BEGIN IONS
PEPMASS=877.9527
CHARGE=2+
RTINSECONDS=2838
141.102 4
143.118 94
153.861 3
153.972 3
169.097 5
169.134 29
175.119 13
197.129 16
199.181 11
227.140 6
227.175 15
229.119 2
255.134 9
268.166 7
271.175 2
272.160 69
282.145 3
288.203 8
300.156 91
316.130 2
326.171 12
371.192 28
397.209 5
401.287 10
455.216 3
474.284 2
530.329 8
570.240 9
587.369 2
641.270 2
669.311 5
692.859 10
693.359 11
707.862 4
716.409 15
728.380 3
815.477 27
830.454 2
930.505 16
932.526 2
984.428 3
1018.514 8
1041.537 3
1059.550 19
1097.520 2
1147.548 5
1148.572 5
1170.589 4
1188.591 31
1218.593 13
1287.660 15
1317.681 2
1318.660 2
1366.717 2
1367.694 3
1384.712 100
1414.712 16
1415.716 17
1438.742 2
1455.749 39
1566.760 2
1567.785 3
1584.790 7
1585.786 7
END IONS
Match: [+57.0215]-LEAPVEEDVWEILR (prob. 0.75); else other (prob. 0.25)
Labelled peaks: y11 = 1384.712, a1 = 143.118, b2 = 300.156, a2 = 272.160, y12 = 1455.749, y9 = 1188.591, internal PV-CO = 169.134, b3 = 371.192, y6 = 815.477, y8 = 1059.550, internal PV = 197.129, y7 = 930.505, y10 = 1287.660, y5 = 716.409, internal IL = 227.175, y1 = 175.119, internal PVE = 326.171, y11²⁺ isotope = 693.359, internal IL-CO = 199.181, y11²⁺ = 692.859, y3 = 401.287, internal PVEED = 570.240, y4 = 530.329, y2 = 288.203, y13 isotope = 1585.786, y13 = 1584.790, internal APV = 268.166, internal AP = 169.097, internal EAPV = 397.209, internal PVEEDV = 669.311, y9-H2O = 1170.589, internal AP-CO = 141.102, y12²⁺ = 728.380, y8-H2O = 1041.537, internal PVEE = 455.216, y11-NH3 = 1367.694, b2-H2O = 282.145, y2-NH3 = 271.175, internal VE = 229.119, internal WE = 316.130

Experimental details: The sample was sourced from Sus scrofa domesticus. Recorded for this sample: material: decellularized heart extracellular matrix hydrogel. Proteins were cut into peptides with trypsin. Mass spectrometer Q Exactive HF, fragmentation HCD.